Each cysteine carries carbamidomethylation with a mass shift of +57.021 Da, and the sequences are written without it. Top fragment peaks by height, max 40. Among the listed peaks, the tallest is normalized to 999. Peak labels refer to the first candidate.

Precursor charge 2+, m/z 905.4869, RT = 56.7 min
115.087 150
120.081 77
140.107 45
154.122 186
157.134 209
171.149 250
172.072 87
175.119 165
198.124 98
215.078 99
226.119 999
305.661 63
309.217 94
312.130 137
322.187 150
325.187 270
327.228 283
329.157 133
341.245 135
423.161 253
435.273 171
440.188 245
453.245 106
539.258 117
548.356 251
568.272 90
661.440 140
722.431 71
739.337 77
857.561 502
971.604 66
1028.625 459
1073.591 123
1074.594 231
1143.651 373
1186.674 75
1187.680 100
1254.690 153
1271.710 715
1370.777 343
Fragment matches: y1 (175.12), y2 (322.19), y3 (435.27), y4 (548.36), y5 (661.44), y7 (857.56), y8 (971.60), y9 (1028.63), y10 (1143.65), y11 (1271.71), y12 (1370.78), b2 (215.08), b3 (312.13), b4 (440.19), b5 (539.26), y11-NH3 (1254.69), b4-NH3 (423.16), int(GN) (172.07), int(PQ-CO) (198.12), int(PQ) (226.12), int(PQV) (325.19), int(PQVQ) (453.25), int(PQVQD) (568.27), imm(F) (120.08)
Interpretation: (carb)-GNPQVQDGNPVILLFR [80%]
Precursor neutral mass: 1808.959 Da

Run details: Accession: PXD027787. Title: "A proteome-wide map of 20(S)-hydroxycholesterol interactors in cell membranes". Sample source (organism): Mus musculus. The sample: strain: NIH3T3; material: cell lysate; extract: biotinylated 20(S)-hydroxycholesterol probe pulldown. Digested with trypsin. Precursor fragmentation: HCD.